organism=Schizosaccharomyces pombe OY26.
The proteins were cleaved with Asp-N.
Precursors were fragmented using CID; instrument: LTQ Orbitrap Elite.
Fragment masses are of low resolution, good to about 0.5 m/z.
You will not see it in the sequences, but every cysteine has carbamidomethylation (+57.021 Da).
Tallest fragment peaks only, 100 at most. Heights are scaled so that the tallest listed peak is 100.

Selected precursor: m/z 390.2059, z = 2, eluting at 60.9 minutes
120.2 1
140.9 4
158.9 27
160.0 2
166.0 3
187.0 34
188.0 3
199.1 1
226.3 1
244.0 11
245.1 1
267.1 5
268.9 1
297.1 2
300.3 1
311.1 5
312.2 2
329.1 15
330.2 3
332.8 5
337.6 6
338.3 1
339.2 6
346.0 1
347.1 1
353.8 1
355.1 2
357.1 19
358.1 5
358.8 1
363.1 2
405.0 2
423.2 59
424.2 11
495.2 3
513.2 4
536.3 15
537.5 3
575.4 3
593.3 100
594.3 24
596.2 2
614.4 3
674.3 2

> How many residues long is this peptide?
7 residues in total.

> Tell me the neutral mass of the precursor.
It comes to 778.397 Da, via (m/z − 1.00728) × 2.

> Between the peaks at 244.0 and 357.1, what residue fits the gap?
Here the gap is 113.1, a match for leucine or isoleucine (L/I) with its residue mass of 113.1.

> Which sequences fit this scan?
DAGIRTF [0.99]

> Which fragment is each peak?
166.0 -> y1 | 267.1 -> y2 | 423.2 -> y3 | 536.3 -> y4 | 593.3 -> y5 | 297.1 -> y5^2 | 332.8 -> y6^2 | 187.0 -> b2 | 244.0 -> b3 | 357.1 -> b4 | 513.2 -> b5 | 614.4 -> b6 | 575.4 -> y5-H2O | 339.2 -> b4-H2O | 495.2 -> b5-H2O | 596.2 -> b6-H2O | 158.9 -> a2 | 329.1 -> a4 | 358.1 -> b4 isotope | 424.2 -> y3 isotope | 537.5 -> y4 isotope | 594.3 -> y5 isotope

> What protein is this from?
Putative aryl-alcohol dehydrogenase C977.14c (SPAC977.14c, Q9P7U2), residues 55 to 61 (other genes whose proteins hold it: 1).

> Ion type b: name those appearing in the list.
b2, b3, b4, b5 and b6.

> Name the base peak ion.
The identity of the m/z 593.3 peak is y5: the last 5 residues (GIRTF), charge 1+.